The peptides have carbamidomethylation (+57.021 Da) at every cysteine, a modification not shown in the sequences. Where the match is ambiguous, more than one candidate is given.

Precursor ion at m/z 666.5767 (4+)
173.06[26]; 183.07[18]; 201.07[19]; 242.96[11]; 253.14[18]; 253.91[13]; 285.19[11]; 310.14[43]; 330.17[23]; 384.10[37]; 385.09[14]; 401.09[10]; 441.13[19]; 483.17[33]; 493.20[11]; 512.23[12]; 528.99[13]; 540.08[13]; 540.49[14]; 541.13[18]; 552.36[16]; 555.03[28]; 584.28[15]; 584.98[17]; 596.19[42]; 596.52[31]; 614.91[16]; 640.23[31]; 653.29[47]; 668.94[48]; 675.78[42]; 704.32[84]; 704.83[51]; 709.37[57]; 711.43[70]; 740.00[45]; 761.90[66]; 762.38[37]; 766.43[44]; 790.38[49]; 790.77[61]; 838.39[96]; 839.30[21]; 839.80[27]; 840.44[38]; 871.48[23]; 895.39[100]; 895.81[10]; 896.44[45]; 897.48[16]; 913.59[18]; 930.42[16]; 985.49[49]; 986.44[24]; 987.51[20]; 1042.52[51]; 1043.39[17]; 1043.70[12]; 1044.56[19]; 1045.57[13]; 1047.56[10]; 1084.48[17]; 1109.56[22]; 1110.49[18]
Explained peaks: none made
Candidate: none found
Precursor neutral mass: 2662.278 Da

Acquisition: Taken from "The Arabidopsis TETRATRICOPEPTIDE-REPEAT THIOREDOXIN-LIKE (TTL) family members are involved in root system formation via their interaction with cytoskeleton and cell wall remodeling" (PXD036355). Sample from Arabidopsis thaliana. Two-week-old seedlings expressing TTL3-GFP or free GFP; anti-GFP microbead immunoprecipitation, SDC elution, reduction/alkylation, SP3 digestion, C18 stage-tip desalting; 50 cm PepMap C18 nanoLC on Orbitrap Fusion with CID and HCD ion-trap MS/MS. Recorded for this sample: material: seedlings (2-week-old); extract: anti-GFP immunoprecipitate. The digestion used trypsin. Which instrument? Orbitrap Fusion. Fragment masses are of low resolution, good to about 0.5 m/z.